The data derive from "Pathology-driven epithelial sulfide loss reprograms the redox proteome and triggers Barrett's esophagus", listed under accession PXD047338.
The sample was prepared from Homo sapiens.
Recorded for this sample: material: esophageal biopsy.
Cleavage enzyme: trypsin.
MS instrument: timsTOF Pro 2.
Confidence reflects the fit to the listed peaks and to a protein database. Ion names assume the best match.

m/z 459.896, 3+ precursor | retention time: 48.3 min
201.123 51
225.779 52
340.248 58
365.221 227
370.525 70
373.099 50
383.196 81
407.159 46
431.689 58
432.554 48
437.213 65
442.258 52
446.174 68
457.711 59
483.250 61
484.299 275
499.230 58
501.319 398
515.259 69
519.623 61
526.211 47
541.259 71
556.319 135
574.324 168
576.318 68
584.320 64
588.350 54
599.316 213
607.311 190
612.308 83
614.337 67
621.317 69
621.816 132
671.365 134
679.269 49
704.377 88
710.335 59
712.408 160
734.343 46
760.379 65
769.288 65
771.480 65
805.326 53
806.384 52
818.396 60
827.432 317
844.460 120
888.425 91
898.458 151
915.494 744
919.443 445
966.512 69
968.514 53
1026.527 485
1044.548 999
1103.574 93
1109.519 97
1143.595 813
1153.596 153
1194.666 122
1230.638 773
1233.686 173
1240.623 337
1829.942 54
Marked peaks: 501.319 = y_4; 365.221 = y_6²⁺ +IN(deam); 844.460 = y_7 +D; 915.494 = y_8 +A; 1044.548 = y_9 +E; 1143.595 = y_10 +V; 1230.638 = y_11 +S; 484.299 = y_4-NH3; 599.316 = y_5-NH3; 712.408 = y_6-NH3; 827.432 = y_7-NH3; 898.458 = y_8-NH3; 1026.527 = y_9-H2O; 607.311 = y_11-NH3²⁺
Candidates, best first:
#1 M(ox)SVEADIN(deam)GLRR (0.99)
Modifications: oxidation on M1 and deamidation on N8
Formula: C55H96N18O21S
Calculated mass: 1376.6718 Da
Intensity explained: 57%
Precursor neutral mass: 1376.666 Da